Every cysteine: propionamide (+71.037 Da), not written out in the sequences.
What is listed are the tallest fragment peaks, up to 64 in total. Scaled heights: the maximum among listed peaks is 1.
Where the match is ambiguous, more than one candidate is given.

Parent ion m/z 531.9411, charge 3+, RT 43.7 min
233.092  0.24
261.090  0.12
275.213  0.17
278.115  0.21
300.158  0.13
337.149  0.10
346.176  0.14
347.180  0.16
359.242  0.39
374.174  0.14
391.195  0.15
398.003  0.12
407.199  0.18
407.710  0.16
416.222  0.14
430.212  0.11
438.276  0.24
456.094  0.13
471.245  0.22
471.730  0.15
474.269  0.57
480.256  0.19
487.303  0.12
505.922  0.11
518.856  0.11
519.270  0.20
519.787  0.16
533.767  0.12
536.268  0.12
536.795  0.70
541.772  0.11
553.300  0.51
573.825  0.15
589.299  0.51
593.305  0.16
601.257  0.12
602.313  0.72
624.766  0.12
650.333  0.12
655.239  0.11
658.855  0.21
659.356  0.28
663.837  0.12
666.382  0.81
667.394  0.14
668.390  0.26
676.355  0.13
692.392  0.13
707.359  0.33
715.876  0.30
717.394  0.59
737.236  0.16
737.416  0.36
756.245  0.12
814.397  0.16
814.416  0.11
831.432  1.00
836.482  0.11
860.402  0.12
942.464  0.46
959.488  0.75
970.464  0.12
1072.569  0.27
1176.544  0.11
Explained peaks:
b2-NH3 261.090
b2 278.115
int. DLA 300.158
y3 359.242
b3-NH3 374.174
b3 391.195
y7-NH3²⁺ 407.710
y7²⁺ 416.222
y8-H2O²⁺ 471.245
y8-NH3²⁺ 471.730
y4 474.269
y8²⁺ 480.256
y9²⁺ 536.795
y5 589.299
y10-H2O²⁺ 593.305
y10²⁺ 602.313
y11-NH3²⁺ 650.333
y11²⁺ 658.855
y11²⁺ 13C 659.356
y12-NH3²⁺ 707.359
y12²⁺ 715.876
y6 717.394
y7-NH3 814.397
y7 831.432
b7-NH3 860.402
y8-NH3 942.464
y8 959.488
y9 1072.569
Best hit: YNLMIQNKDDLAR (confidence 99%)
Modified residues: none; Formula: C68H112N20O22S; Monoisotopic mass: 1592.7981 Da; Precursor error: +2.1 ppm; Bond coverage: 10 of 12; Observed mass: 1592.801 Da; Specificity: one end was not made by the enzyme

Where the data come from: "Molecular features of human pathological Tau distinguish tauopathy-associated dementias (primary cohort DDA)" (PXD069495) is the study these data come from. Species sampled: Homo sapiens. Experimental condition: material: cerebral cortex; clinical group: chronic traumatic encephalopathy; extract: sarkosyl-insoluble fraction. Proteolysis was carried out with trypsin. The instrument in this experiment was timsTOF Pro.